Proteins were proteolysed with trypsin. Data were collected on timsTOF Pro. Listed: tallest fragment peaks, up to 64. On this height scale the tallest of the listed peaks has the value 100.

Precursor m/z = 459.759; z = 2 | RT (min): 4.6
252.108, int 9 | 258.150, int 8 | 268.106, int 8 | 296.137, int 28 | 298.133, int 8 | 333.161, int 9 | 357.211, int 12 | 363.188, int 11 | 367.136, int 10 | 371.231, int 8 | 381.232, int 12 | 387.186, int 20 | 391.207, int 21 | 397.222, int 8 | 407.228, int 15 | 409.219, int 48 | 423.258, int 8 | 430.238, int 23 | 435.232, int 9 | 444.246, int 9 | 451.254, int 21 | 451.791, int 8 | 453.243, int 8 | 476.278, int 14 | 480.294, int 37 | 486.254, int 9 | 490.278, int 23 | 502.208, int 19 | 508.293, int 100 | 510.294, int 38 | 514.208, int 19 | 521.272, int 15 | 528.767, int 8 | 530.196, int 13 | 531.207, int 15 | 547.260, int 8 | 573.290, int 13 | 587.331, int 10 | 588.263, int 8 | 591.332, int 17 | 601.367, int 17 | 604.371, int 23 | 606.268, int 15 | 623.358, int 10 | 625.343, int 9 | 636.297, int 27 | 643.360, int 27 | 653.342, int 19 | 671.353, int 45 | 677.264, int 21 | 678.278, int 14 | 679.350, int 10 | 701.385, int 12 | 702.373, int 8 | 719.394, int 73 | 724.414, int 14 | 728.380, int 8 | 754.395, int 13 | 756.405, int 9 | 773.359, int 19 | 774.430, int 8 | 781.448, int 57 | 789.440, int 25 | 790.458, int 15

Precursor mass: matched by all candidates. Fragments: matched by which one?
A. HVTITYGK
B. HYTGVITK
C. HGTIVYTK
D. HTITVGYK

Answer: C
Matched b and y ions per candidate: 1 for A, 2 for B, 6 for C and 2 for D.

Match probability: 99%
Matched peaks:
296.137: b3
371.231: int(GTIV)
391.207: b4-H2O
409.219: b4
480.294: a5
490.278: b5-H2O
508.293: b5
510.294: y4
643.360: a6
653.342: b6-H2O
671.353: b6
754.395: b7-H2O
781.448: y7
Apparently also in the isolation window: FHDNYPK, 2+, precursor 460.72. Ions: y3 407.228, b4 514.208, y4 521.272, y5 636.297, y6 773.359